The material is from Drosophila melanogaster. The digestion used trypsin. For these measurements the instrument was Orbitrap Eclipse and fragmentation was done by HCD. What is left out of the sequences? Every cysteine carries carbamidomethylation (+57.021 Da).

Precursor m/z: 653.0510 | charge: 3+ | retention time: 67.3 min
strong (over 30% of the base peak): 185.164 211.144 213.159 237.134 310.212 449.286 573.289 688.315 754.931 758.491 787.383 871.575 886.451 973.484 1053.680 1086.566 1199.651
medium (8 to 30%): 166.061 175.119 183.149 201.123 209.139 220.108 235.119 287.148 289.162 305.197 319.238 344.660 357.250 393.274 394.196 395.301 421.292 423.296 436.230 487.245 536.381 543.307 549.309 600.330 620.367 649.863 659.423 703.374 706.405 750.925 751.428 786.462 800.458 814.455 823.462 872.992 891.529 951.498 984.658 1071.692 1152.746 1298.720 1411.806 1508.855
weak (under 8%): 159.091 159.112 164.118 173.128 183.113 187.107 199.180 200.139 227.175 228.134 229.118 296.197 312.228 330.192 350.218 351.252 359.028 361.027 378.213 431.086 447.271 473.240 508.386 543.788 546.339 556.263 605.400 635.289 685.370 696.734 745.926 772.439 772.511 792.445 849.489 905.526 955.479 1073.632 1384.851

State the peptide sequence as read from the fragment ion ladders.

The neutral mass is 1956.131 Da for the 3+ precursor at m/z 653.0510.

y ladder, starting at 19.018 for water plus a proton, read from the C-terminus:
y1 175.119: +156.101 = R
y2 289.162: +114.043 = N
y3 436.230: +147.068 = F
y4 573.289: +137.059 = H
y5 688.315: +115.026 = D
y6 787.383: +99.068 = V
y7 886.451: +99.068 = V
y8 973.484: +87.033 = S
y9 1086.566: +113.082 = L/I
y10 1199.651: +113.085 = L/I
y11 1298.720: +99.069 = V
y12 1411.806: +113.086 = L/I
y13 1508.855: +97.049 = P
From the last y ion up to MH+: 448.28 = residues left unassigned

b ladder (N-terminus first), start = proton (1.007):
b2 213.159: +212.152 = possibly L/I + V (order not shown)
b3 312.228: +99.069 = V
b4 449.286: +137.058 = H
b5 546.339: +97.053 = P
b6 659.423: +113.084 = L/I
b7 758.491: +99.068 = V
b8 871.575: +113.084 = L/I
b9 984.658: +113.083 = L/I
b10 1071.692: +87.034 = S
b(n) 1384.851: +313.159 = residues left unassigned

Partial sequence: [212.152 Da]VHPLVLLSVVDHFNR. Any L could be I.

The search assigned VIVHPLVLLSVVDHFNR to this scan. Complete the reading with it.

212.152 Da is VI, whose residues add up to 212.152.
Its calculated mass is 1956.131 Da, and the precursor gives 1956.131.

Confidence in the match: 0.99
Peak assignments: 175.119 = y1 | 289.162 = y2 | 436.230 = y3 | 573.289 = y4 | 287.148 = y4^2 | 688.315 = y5 | 344.660 = y5^2 | 787.383 = y6 | 394.196 = y6^2 | 886.451 = y7 | 973.484 = y8 | 487.245 = y8^2 | 1086.566 = y9 | 543.788 = y9^2 | 1199.651 = y10 | 600.330 = y10^2 | 1298.720 = y11 | 649.863 = y11^2 | 1411.806 = y12 | 706.405 = y12^2 | 1508.855 = y13 | 754.931 = y13^2 | 823.462 = y14^2 | 549.309 = y14^3 | 872.992 = y15^2 | 213.159 = b2 | 312.228 = b3 | 449.286 = b4 | 546.339 = b5 | 659.423 = b6 | 758.491 = b7 | 871.575 = b8 | 984.658 = b9 | 1071.692 = b10 | 1384.851 = b13 | 556.263 = y4-NH3 | 955.479 = y8-H2O | 745.926 = y13-H2O^2 | 814.455 = y14-H2O^2 | 1053.680 = b10-H2O | 1152.746 = b11-H2O | 185.164 = a2 | 421.292 = a4 | 159.112 = internal SV-CO | 173.128 = internal LS-CO | 183.113 = internal LS-H2O | 183.149 = internal PL-CO | 187.107 = internal SV | 199.180 = internal LL-CO | 201.123 = internal LS | 209.139 = internal VH-CO | 211.144 = internal PL | 227.175 = internal LL | 235.119 = internal HP | 237.134 = internal VH | 310.212 = internal PLV | 350.218 = internal IVH | 423.296 = internal PLVL | 447.271 = internal IVHP | 536.381 = internal PLVLL